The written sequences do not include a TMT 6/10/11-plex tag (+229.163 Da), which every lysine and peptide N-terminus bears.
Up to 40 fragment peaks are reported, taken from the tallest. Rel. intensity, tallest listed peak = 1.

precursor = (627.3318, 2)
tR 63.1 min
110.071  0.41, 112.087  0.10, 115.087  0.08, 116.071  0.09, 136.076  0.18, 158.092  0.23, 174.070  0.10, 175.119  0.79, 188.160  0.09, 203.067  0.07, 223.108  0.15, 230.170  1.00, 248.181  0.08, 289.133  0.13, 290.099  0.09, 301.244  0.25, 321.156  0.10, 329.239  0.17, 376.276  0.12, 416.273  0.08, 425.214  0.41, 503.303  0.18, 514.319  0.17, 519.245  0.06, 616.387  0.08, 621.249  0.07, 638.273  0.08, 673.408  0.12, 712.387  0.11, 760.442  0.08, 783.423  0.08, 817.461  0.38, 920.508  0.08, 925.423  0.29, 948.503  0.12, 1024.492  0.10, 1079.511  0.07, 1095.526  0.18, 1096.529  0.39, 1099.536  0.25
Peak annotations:
m/z 175.119: y1
m/z 638.273: y6
m/z 925.423: y9
m/z 329.239: b1
m/z 416.273: b2
m/z 503.303: b3
m/z 616.387: b4
m/z 673.408: b5
m/z 760.442: b6
m/z 817.461: b7
m/z 948.503: b8
m/z 158.092: y1-17
m/z 289.133: y2-17
m/z 621.249: y6-17
m/z 301.244: a1
m/z 920.508: a8
m/z 112.087: immonium R-17
m/z 230.170: cleaved tag
Potential peptides: {"VSSLGSGMMR": "confident"}
Chemical formula: C48[13C]4H93N14[15N]O16S2
Theoretical neutral mass: 1252.6471 Da
Mass error: +1.6 ppm
Intensity explained: 56%
Bonds covered: 9 of 9
Taxon: Homo sapiens
Observed mass: 1252.649 Da
Specificity: one end was not made by the enzyme

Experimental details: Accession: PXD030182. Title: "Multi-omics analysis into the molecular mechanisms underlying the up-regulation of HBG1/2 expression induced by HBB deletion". The biological source of the sample is Homo sapiens. Protein cleavage by trypsin. The spectra come from LTQ Orbitrap, and fragmentation was by HCD.